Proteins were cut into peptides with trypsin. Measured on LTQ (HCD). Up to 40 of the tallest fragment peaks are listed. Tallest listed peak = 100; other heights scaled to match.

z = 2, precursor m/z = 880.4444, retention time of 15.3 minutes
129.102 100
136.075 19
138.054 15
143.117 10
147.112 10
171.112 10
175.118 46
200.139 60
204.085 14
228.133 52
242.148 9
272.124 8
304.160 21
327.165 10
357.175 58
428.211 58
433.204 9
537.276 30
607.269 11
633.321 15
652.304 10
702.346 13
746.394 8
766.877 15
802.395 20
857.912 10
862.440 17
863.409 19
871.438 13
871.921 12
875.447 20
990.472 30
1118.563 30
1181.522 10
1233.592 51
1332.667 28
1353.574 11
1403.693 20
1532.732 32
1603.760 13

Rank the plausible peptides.
[Carbamidomethyl]-VAEAVDKDELTVEER (fairly high)

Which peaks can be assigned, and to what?
129.102 → a_1
143.117 → internal-AV-CO
171.112 → internal-AV
175.118 → y_1
200.139 → a_2
228.133 → b_2
272.124 → internal-AEA
304.160 → y_2
357.175 → b_3
428.211 → b_4
433.204 → y_3
633.321 → y_5
702.346 → y_12^2
746.394 → y_6
766.877 → y_13^2
802.395 → y_14^2
871.438 → parent-H2O^2
871.921 → parent-NH3^2
875.447 → y_7
990.472 → y_8
1118.563 → y_9
1233.592 → y_10
1332.667 → y_11
1403.693 → y_12
1532.732 → y_13
1603.760 → y_14